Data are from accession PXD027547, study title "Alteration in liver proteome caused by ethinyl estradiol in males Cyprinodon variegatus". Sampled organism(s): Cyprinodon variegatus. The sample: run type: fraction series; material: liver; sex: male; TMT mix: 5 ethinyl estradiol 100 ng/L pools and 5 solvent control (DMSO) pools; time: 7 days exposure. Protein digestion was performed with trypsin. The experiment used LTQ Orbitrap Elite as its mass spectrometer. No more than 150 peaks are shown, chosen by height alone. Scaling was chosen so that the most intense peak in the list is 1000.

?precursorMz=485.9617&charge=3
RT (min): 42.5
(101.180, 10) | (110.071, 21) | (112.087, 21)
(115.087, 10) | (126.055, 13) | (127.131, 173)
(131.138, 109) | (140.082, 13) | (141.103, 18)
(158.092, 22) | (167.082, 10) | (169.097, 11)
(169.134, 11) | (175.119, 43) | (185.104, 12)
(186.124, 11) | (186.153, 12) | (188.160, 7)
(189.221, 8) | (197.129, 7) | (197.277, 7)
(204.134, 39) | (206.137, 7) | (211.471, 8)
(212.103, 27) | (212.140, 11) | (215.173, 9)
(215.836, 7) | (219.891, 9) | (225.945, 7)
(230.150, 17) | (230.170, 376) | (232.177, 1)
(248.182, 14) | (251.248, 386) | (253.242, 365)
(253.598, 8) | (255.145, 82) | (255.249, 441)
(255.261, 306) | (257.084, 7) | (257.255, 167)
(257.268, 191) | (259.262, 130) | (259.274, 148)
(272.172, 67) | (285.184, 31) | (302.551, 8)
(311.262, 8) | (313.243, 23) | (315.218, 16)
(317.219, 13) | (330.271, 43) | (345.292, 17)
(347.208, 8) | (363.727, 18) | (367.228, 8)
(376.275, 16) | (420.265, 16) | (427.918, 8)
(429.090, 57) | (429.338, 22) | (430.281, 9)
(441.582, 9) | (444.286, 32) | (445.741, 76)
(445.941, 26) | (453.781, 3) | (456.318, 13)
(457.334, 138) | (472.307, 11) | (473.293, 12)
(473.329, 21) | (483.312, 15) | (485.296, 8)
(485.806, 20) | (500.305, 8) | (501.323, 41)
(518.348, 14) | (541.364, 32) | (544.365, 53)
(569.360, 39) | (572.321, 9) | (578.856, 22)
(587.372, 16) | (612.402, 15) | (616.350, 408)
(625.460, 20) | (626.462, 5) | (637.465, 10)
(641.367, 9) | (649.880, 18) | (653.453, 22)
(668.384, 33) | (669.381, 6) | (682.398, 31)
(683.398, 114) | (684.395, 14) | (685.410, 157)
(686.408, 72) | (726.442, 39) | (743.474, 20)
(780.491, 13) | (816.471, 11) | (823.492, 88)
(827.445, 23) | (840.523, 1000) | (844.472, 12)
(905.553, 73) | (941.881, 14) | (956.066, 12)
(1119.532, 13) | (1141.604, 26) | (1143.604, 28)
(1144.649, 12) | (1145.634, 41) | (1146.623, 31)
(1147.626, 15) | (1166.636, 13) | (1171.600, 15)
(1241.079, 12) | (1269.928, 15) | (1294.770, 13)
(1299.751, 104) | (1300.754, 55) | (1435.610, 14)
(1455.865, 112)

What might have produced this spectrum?
[+42.0106]-TK[+229.1629]DPNK[+229.1629]PR (99%)

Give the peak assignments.
175.119,y1
272.172,y2
315.218,y3^2+
743.474,y4
840.523,y5
501.323,b2
616.350,b3
827.445,b5
158.092,y1-NH3
255.145,y2-NH3
612.402,y3-NH3
726.442,y4-NH3
363.727,y4-NH3^2+
823.492,y5-NH3
483.312,b2-H2O
473.329,a2
1455.865,prec
569.360,internal PNK[+229.1629]
112.087,R-NH3 immonium
230.170,intact tag
127.131,tag reporter
131.138,tag reporter

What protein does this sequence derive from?
High mobility group protein B2 (A0A3Q2DWK4), residues 2 to 9.

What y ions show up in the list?
y1, y2, y3, y4 and y5.